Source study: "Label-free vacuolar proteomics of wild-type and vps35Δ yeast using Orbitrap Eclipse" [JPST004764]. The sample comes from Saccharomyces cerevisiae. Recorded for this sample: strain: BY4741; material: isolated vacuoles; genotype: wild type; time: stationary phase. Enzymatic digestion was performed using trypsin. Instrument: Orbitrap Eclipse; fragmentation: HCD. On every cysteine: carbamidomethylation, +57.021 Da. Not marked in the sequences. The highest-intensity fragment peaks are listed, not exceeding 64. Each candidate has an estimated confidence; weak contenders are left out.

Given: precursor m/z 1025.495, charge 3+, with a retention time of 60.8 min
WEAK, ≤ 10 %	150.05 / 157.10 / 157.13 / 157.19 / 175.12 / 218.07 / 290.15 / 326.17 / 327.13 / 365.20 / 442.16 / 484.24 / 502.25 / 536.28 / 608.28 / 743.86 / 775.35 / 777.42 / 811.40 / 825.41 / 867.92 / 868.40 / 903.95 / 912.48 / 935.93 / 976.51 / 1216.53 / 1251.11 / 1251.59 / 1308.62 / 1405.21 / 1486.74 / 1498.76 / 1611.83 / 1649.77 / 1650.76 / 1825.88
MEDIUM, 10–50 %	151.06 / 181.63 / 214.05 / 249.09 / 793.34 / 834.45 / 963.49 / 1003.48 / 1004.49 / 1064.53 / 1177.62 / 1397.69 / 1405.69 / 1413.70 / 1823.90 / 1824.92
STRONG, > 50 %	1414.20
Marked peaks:
175.12,y1
290.15,y2
536.28,y4
777.42,y6
834.45,y7
963.49,y8
1064.53,y9
1177.62,y10
1397.69,y12
1498.76,y13
1611.83,y14
1823.90,y16
912.48,y16++
1413.70,y25++
249.09,b2
1251.59,b11
867.92,b16++
903.95,y16-NH3++
1405.21,y25-NH3++
327.13,PND internal
442.16,PNDD internal
484.24,PDLTG internal
1414.20,y25++ M+1
1824.92,y16 M+1
Match: TM(+15.99)PNDDITHPIPDLTGYITEGQIFVDR [0.99]
Monoisotopic mass: 3073.4703 Da | Bond coverage: 14 of 26 | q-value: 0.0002 | Protein match: V-type proton ATPase subunit B (VMA2, P16140) | Location: 336-362 | Species: Saccharomyces cerevisiae | Peptide ends: one end was not made by the enzyme | Stretches of unproven order: T1-M2, P3-I11, P12-D13, Q22-I23, F24-V25